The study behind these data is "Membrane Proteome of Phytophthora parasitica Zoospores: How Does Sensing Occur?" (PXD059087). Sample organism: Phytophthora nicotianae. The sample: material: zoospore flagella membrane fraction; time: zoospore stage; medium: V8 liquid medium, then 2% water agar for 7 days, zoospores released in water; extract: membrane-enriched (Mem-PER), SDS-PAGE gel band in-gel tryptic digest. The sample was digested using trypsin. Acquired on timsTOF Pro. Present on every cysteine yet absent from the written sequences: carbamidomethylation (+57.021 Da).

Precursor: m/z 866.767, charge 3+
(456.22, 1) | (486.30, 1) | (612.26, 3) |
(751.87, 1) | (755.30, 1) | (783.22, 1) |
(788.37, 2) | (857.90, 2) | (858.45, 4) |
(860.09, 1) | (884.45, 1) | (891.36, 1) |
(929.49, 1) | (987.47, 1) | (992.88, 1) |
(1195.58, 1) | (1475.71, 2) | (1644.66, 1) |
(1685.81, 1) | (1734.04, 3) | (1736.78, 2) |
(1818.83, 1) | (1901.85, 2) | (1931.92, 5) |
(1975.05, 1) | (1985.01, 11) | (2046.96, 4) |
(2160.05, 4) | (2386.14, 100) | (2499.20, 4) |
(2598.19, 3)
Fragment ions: 486.30 = y4, 1818.83 = y16, 1931.92 = y17, 2046.96 = y18, 2160.05 = y19, 2386.14 = y21, 2499.20 = y22, 1685.81 = y15-H2O
Candidate: VLPELDLDEDDSNVDESKVPLTR
Chance of being right: 0.90
PTMs: none; Elemental formula: C110H180N28O44; Calculated monoisotopic mass: 2597.2708 Da; Intensity explained: 72%; Order not fixed by the main ion series: P3-E4, D8-V19, P20-R23